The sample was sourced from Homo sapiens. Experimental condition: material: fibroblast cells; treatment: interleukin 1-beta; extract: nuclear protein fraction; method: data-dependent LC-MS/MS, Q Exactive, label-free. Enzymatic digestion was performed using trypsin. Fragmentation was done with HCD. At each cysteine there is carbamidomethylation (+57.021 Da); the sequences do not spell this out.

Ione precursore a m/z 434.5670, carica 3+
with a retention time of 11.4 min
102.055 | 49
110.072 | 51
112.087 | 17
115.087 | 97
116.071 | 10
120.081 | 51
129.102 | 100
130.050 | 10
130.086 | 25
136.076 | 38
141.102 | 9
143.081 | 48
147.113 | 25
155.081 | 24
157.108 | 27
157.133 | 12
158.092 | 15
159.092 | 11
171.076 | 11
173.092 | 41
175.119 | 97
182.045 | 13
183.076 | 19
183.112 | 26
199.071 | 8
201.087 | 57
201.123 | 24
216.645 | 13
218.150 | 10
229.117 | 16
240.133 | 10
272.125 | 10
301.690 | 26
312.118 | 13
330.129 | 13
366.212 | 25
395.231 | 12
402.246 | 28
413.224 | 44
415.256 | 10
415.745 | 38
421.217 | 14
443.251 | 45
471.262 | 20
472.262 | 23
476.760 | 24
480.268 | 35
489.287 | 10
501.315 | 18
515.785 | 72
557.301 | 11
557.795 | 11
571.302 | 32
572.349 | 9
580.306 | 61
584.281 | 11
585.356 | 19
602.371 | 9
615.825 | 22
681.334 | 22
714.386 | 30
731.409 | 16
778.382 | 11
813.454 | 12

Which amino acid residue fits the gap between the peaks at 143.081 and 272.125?
They sit 129.044 apart, and that matches glutamate (E) (residue mass 129.043).

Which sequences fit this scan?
{"AAEAEVELSARR": 0.99}

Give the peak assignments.
175.119: y(1)
115.087: a(2)
515.785: y(9)++
580.306: y(10)++
201.087: AE internal
102.055: Imm-E
143.081: b(2)
173.092: AE-CO internal
415.745: y(7)++
480.268: y(8)++
571.302: y(10)-H2O++
714.386: y(6)-NH3
157.108: y(1)-H2O
183.112: LS-H2O internal
301.690: y(5)++
366.212: y(6)++
201.123: LS internal
472.262: y(4)-NH3
615.825: y(11)++
471.262: y(8)-H2O++
183.076: AE-H2O internal
112.087: Imm-R-NH3
229.117: EV internal
731.409: y(6)
158.092: y(1)-NH3
330.129: EAE internal
312.118: EAE-H2O internal
813.454: y(7)-NH3
272.125: b(3)
489.287: y(4)
602.371: y(5)

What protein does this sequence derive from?
Aldehyde dehydrogenase family 16 member A1 (ALDH16A1, Q8IZ83), residues 619 to 630.